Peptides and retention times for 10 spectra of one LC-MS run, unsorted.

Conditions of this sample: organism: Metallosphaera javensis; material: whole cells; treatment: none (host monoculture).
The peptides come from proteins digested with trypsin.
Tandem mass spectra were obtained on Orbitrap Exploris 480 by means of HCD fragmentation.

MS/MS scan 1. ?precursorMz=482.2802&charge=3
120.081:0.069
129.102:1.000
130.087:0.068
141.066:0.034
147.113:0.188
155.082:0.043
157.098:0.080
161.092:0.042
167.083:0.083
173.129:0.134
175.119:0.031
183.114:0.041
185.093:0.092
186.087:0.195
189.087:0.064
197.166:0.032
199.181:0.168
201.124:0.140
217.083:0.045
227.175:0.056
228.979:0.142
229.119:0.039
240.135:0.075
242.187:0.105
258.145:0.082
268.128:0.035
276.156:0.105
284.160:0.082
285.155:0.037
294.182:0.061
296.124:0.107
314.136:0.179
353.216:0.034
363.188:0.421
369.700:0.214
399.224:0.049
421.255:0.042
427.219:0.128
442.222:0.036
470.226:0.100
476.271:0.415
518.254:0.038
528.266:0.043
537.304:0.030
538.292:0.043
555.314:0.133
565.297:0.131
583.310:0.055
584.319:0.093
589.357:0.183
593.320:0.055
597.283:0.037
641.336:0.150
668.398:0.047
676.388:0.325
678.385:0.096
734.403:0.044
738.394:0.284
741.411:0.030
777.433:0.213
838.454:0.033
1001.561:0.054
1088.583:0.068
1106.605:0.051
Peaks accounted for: 147.113 = y1+ +K, 276.156 = y2+ +E, 363.188 = y3+ +S, 476.271 = y4+ +I, 589.357 = y5+ +L, 676.388 = y6+ +S, 777.433 = y7+ +T, 1106.605 = y10+ +SEL, 242.187 = b2+ +LK, 555.314 = b5+ +PSE, 668.398 = b6+ +L, 129.102 = y1-H2O+, 130.087 = y1-NH3+, 258.145 = y2-H2O+, 1001.561 = y9-H2O+, 1088.583 = y10-H2O+, 593.320 = y11-H2O++, 537.304 = b5-H2O+, 538.292 = b5-NH3+, 296.124 = internal-PSE-H2O, 314.136 = internal-PSE, 427.219 = internal-PSEL, 528.266 = internal-PSELT
Best match: LKPSELTSLISEK
Estimated confidence: secure, 99%
Eluted at 47.6 min

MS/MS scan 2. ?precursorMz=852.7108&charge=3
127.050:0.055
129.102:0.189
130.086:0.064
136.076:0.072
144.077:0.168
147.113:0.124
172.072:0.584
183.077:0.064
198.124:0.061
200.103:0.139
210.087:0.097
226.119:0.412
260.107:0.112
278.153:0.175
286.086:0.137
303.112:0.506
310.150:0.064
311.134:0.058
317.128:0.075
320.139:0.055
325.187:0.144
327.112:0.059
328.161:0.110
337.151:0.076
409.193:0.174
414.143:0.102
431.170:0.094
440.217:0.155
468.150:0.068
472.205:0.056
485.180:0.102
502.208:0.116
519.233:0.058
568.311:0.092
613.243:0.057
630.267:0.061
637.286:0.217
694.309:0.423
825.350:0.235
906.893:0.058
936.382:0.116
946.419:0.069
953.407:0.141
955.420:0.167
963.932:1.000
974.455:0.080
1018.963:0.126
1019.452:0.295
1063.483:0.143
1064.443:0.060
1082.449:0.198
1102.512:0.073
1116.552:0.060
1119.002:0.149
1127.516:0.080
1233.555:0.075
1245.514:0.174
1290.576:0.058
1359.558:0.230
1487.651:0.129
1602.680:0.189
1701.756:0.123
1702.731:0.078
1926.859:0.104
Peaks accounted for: 147.113 = y1+ +K, 278.153 = y2+ +M, 409.193 = y3+ +M, 637.286 = y5+ +PM, 694.309 = y6+ +G, 825.350 = y7+ +M, 953.407 = y8+ +Q, 1082.449 = y9+ +E, 1245.514 = y10+ +Y, 1359.558 = y11+ +N, 1487.651 = y12+ +K, 1602.680 = y13+ +D, 1701.756 = y14+ +V, 1926.859 = y16+ +PQ, 963.932 = y16++, 1063.483 = y18++ +AQ, 1127.516 = y19++ +Q, 172.072 = b2+ +NG, 303.112 = b3+ +M, 431.170 = b4+ +Q, 502.208 = b5+ +A, 630.267 = b6+ +Q, 129.102 = y1-H2O+, 130.086 = y1-NH3+, 936.382 = y8-NH3+, 1064.443 = y9-H2O+, 906.893 = y15-NH3++, 955.420 = y16-NH3++, 1018.963 = y17-H2O++, 1019.452 = y17-NH3++, 1119.002 = y19-NH3++, 286.086 = b3-NH3+, 414.143 = b4-NH3+, 485.180 = b5-NH3+, 613.243 = b6-NH3+, 144.077 = a2+, 198.124 = internal-QP-CO, 200.103 = internal-QA, 226.119 = internal-QP, 260.107 = internal-MQ, 317.128 = internal-GMQ, 325.187 = internal-PQV, 328.161 = internal-QAQ, 440.217 = internal-PQVD, 568.311 = internal-PQVDK, 136.076 = Imm-Y
Best match: NGMQAQPQVDKNYEQMGPMMMK
Estimated confidence: secure, 99%
Eluted at 44.3 min

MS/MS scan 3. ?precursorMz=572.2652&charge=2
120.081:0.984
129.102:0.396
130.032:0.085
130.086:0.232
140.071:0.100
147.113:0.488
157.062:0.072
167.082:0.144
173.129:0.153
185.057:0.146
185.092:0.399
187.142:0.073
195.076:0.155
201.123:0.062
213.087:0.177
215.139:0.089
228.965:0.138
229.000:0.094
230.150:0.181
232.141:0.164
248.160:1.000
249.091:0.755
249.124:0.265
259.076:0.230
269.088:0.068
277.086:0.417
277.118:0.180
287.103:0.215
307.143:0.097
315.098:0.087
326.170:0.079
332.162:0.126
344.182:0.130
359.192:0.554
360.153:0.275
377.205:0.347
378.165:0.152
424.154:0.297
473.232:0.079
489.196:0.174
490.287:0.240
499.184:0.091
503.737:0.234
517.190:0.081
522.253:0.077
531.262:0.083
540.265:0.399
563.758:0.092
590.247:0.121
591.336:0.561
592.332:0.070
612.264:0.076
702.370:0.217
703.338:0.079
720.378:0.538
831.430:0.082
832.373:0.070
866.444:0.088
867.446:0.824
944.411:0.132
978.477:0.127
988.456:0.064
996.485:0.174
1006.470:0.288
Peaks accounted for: 147.113 = y1+ +K, 248.160 = y2+ +T, 377.205 = y3+ +E, 490.287 = y4+ +I, 591.336 = y5+ +T, 720.378 = y6+ +E, 867.446 = y7+ +F, 996.485 = y8+ +E, 277.086 = b2+ +M[+15.9949]E, 424.154 = b3+ +F, 129.102 = y1-H2O+, 130.086 = y1-NH3+, 230.150 = y2-H2O+, 359.192 = y3-H2O+, 702.370 = y6-H2O+, 978.477 = y8-H2O+, 213.087 = b2-CH4SO+, 259.076 = b2-H2O+, 360.153 = b3-CH4SO+, 489.196 = b4-CH4SO+, 590.247 = b5-CH4SO+, 832.373 = b7-CH4SO+, 249.091 = a2+, 540.265 = prec-CH4SO++, 563.758 = prec-NH3++, 187.142 = internal-TI-CO, 215.139 = internal-TI, 249.124 = internal-EF-CO, 277.118 = internal-EF, 326.170 = internal-ETI-H2O, 344.182 = internal-ETI, 378.165 = internal-FET, 120.081 = Imm-F
Best match: M[+15.9949]EFETIETK
Estimated confidence: secure, 99%
Eluted at 30.0 min

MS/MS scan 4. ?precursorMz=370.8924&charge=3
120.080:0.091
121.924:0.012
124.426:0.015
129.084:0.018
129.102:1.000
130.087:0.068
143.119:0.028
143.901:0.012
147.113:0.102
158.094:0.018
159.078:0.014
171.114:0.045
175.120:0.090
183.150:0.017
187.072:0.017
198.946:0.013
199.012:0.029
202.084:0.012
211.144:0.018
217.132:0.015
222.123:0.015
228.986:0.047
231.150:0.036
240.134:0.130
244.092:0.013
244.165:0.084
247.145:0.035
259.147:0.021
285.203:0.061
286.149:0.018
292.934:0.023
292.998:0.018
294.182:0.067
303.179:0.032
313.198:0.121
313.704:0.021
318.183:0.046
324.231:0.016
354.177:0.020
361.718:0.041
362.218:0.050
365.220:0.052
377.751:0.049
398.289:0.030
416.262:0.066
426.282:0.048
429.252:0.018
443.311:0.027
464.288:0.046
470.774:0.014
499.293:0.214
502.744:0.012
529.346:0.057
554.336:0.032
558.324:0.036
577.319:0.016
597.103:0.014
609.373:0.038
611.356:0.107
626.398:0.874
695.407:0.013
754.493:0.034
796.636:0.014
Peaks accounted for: 175.120 = y1+ +R, 303.179 = y2+ +Q, 416.262 = y3+ +L, 529.346 = y4+ +I, 626.398 = y5+ +P, 313.704 = y5++, 754.493 = y6+ +K, 377.751 = y6++, 499.293 = y9++ +GGE, 171.114 = b2+ +LG, 695.407 = b7+, 158.094 = y1-NH3+, 286.149 = y2-NH3+, 609.373 = y5-NH3+, 143.119 = a2+, 365.220 = prec-NH3+++, 244.092 = internal-GGE, 324.231 = internal-PIL
Best match: LGGEKPILQR
Estimated confidence: secure, 99%
Eluted at 23.4 min

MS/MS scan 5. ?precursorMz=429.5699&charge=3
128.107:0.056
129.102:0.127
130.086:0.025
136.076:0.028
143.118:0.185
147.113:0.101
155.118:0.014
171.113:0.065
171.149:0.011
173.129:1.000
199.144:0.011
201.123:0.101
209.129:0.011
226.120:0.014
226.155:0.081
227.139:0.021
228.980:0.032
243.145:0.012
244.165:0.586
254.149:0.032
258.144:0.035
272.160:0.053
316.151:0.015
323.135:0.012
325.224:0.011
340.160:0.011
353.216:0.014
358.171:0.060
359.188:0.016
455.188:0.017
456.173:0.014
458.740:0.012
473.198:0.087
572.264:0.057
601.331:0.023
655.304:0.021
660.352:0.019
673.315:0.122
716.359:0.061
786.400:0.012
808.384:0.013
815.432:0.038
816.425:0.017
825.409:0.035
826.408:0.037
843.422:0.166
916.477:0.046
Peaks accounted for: 147.113 = y1+ +K, 244.165 = y2+ +P, 359.188 = y3+ +D, 601.331 = y5+ +NK, 716.359 = y6+ +D, 815.432 = y7+ +V, 916.477 = y8+ +T, 458.740 = y8++, 201.123 = b2+ +SI, 258.144 = b3+ +G, 129.102 = y1-H2O+, 130.086 = y1-NH3+, 226.155 = y2-H2O+, 227.139 = y2-NH3+, 353.216 = b4-H2O+, 173.129 = a2+, 143.118 = internal-IG-CO, 171.113 = internal-IG, 243.145 = internal-NK, 254.149 = internal-GLT-H2O, 272.160 = internal-GLT, 316.151 = internal-TVD, 358.171 = internal-DNK, 473.198 = internal-DNKD
Best match: SIGLTVDNKDPK
Estimated confidence: secure, 99%
Eluted at 25.5 min

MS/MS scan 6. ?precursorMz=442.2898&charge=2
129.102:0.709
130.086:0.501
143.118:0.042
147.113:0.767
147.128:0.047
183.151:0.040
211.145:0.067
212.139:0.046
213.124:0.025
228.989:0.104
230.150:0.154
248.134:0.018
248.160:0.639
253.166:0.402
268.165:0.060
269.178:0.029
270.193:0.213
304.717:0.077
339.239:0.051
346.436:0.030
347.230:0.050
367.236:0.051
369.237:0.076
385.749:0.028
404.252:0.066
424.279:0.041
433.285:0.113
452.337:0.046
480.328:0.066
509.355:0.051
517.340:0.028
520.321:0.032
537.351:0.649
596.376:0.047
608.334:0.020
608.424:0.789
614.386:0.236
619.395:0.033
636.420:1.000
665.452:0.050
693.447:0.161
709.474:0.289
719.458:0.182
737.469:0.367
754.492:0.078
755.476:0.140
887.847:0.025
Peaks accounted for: 147.113 = y1+ +K, 248.160 = y2+ +T, 347.230 = y3+ +V, 404.252 = y4+ +G, 517.340 = y5+ +I, 614.386 = y6+ +P, 385.749 = y7++ +R, 270.193 = b2+ +LR, 480.328 = b4+ +PI, 537.351 = b5+ +G, 269.178 = b5++, 636.420 = b6+ +V, 737.469 = b7+ +T, 369.237 = b7++, 129.102 = y1-H2O+, 130.086 = y1-NH3+, 230.150 = y2-H2O+, 596.376 = y6-H2O+, 253.166 = b2-NH3+, 520.321 = b5-NH3+, 619.395 = b6-NH3+, 719.458 = b7-H2O+, 452.337 = a4+, 509.355 = a5+, 608.424 = a6+, 709.474 = a7+, 433.285 = prec-H2O++, 183.151 = internal-PI-CO, 211.145 = internal-PI, 268.165 = internal-PIG, 367.236 = internal-PIGV
Best match: LRPIGVTK
Estimated confidence: secure, 99%
Eluted at 21.4 min

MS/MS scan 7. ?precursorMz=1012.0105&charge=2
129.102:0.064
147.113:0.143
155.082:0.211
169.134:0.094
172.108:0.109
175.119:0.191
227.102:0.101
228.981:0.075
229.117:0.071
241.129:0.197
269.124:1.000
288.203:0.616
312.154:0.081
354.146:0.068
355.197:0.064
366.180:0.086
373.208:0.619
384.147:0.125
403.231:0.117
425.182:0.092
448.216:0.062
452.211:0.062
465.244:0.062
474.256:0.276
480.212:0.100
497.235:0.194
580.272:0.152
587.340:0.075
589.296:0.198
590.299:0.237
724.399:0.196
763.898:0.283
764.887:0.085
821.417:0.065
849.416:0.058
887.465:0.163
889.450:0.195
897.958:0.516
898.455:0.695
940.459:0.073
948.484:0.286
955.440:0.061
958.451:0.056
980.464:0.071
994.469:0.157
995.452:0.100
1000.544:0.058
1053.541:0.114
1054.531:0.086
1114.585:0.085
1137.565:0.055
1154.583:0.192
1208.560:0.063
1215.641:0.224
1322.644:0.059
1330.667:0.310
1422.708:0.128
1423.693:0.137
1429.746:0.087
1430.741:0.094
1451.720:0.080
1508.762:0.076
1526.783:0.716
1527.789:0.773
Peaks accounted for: 147.113 = y1+ +K, 373.208 = y3+ +PE, 474.256 = y4+ +T, 587.340 = y5+ +L, 724.399 = y6+ +H, 887.465 = y7+ +Y, 1000.544 = y8+ +I, 1114.585 = y9+ +N, 1215.641 = y10+ +T, 1330.667 = y11+ +D, 1429.746 = y12+ +V, 1526.783 = y13+ +P, 763.898 = y13++, 849.416 = y15++ +GN, 897.958 = y16++ +P, 229.117 = b2+ +ID, 497.235 = b5+ +PGN, 129.102 = y1-H2O+, 355.197 = y3-H2O+, 1508.762 = y13-H2O+, 889.450 = y16-NH3++, 480.212 = b5-NH3+, 269.124 = internal-PGN, 312.154 = internal-PVD, 465.244 = internal-PGNPV, 580.272 = internal-PGNPVD, 898.455 = y16++ M+1, 1430.741 = y12+ M+1, 1527.789 = y13+ M+1
Best match: IDPGNPVDTNIYHLTPEK
Estimated confidence: secure, 99%
Eluted at 49.3 min

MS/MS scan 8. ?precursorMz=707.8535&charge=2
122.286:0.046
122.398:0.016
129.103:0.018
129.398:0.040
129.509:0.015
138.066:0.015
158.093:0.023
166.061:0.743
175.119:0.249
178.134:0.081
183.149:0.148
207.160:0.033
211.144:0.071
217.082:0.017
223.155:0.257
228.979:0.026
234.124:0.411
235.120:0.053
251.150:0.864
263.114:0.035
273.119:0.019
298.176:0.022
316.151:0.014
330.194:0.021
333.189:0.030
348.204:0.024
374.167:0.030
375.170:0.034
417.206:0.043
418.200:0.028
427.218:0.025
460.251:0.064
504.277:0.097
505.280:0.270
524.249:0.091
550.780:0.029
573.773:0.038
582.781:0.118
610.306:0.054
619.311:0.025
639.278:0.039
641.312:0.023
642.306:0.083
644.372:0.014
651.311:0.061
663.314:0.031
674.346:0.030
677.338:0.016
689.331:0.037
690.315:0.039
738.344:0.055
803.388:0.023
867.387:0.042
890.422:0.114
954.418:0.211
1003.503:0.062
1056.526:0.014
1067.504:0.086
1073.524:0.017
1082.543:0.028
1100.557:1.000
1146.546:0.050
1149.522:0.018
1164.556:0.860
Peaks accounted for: 175.119 = y1+ +R, 524.249 = y4+ +TM[+15.9949]T, 639.278 = y5+ +D, 738.344 = y6+ +V, 867.387 = y7+ +E, 954.418 = y8+ +S, 1067.504 = y9+ +L, 1164.556 = y10+ +P, 582.781 = y10++, 651.311 = y11++ +H, 251.150 = b2+ +IH, 348.204 = b3+ +P, 158.093 = y1-NH3+, 460.251 = y4-CH4SO+, 674.346 = y6-CH4SO+, 803.388 = y7-CH4SO+, 890.422 = y8-CH4SO+, 1003.503 = y9-CH4SO+, 1100.557 = y10-CH4SO+, 1146.546 = y10-H2O+, 550.780 = y10-CH4SO++, 573.773 = y10-H2O++, 619.311 = y11-CH4SO++, 642.306 = y11-H2O++, 330.194 = b3-H2O+, 223.155 = a2+, 183.149 = internal-PL-CO, 211.144 = internal-PL, 217.082 = internal-SE, 235.120 = internal-HP, 298.176 = internal-PLS, 316.151 = internal-SEV, 427.218 = internal-PLSE, 641.312 = internal-PLSEVD
Best match: IHPLSEVDTM[+15.9949]TR
Estimated confidence: secure, 99%
Eluted at 27.1 min

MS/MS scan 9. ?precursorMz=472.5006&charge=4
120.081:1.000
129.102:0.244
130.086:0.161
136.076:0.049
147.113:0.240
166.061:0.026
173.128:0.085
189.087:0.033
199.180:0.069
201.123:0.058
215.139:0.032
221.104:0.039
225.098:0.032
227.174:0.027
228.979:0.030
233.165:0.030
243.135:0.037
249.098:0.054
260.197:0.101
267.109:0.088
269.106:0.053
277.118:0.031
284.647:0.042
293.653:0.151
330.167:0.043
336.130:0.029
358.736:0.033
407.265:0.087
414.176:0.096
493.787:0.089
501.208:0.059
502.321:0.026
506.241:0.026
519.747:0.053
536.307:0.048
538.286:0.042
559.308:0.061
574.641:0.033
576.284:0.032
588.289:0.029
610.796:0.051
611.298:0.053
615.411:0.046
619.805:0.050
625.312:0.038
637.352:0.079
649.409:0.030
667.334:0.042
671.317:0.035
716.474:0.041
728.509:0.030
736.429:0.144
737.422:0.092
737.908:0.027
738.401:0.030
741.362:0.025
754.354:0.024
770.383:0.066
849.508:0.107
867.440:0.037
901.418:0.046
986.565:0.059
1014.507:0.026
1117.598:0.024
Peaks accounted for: 147.113 = y1+ +K, 260.197 = y2+ +L, 407.265 = y3+ +F, 536.307 = y4+ +E, 736.429 = y6+ +SL, 849.508 = y7+ +L, 986.565 = y8+ +H, 493.787 = y8++, 1117.598 = y9+ +M, 559.308 = y9++, 637.352 = y11++ +GV, 277.118 = b2+ +FE, 414.176 = b3+ +H, 501.208 = b4+ +S, 671.317 = b6+ +LG, 770.383 = b7+ +V, 901.418 = b8+ +M, 519.747 = b9++ +H, 576.284 = b10++ +L, 619.805 = b11++ +S, 129.102 = y1-H2O+, 130.086 = y1-NH3+, 610.796 = b11-H2O++, 667.334 = b12-H2O++, 173.128 = internal-SL-CO, 201.123 = internal-SL, 215.139 = internal-LE-CO, 225.098 = internal-HS, 243.135 = internal-LE, 249.098 = internal-EH-H2O, 267.109 = internal-EH, 269.106 = internal-MH, 330.167 = internal-SLE, 120.081 = Imm-F, 611.298 = b11-H2O++ M+1
Best match: FEHSLGVMHLSLEFLK
Estimated confidence: secure, 99%
Eluted at 60.7 min

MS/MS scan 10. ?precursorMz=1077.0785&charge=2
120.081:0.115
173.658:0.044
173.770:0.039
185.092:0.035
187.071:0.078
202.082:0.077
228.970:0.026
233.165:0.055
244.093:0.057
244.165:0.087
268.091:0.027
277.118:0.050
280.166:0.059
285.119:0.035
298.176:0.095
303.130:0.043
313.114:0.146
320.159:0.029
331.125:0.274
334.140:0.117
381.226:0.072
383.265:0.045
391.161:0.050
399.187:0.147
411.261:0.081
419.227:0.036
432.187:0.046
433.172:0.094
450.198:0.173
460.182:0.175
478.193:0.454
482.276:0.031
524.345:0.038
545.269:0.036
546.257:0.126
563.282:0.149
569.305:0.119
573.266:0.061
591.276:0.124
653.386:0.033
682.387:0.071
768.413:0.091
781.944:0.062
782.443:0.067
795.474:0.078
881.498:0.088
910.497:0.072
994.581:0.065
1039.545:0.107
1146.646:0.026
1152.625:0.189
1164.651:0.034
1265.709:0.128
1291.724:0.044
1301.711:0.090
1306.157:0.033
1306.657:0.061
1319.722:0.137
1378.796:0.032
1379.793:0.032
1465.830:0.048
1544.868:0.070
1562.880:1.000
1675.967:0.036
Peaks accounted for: 244.165 = y2+ +PK, 381.226 = y3+ +H, 482.276 = y4+ +T, 569.305 = y5+ +S, 682.387 = y6+ +I, 795.474 = y7+ +I, 910.497 = y8+ +D, 1039.545 = y9+ +E, 1152.625 = y10+ +L, 1265.709 = y11+ +I, 1378.796 = y12+ +L, 1465.830 = y13+ +S, 1562.880 = y14+ +P, 781.944 = y14++, 1675.967 = y15+ +I, 202.082 = b3+ +SGG, 331.125 = b4+ +E, 478.193 = b5+ +F, 591.276 = b6+ +I, 1544.868 = y14-H2O+, 313.114 = b4-H2O+, 460.182 = b5-H2O+, 573.266 = b6-H2O+, 303.130 = a4+, 450.198 = a5+, 563.282 = a6+, 185.092 = internal-PS, 187.071 = internal-GE, 244.093 = internal-GGE, 277.118 = internal-EF, 280.166 = internal-IPS-H2O, 298.176 = internal-IPS, 334.140 = internal-GEF, 391.161 = internal-GGEF, 411.261 = internal-IPSL, 524.345 = internal-PSLIL, 653.386 = internal-PSLILE, 120.081 = Imm-F, 782.443 = y14++ M+1, 1379.793 = y12+ M+1
Best match: SGGEFIPSLILEDIISTHPK
Estimated confidence: secure, 99%
Eluted at 76.0 min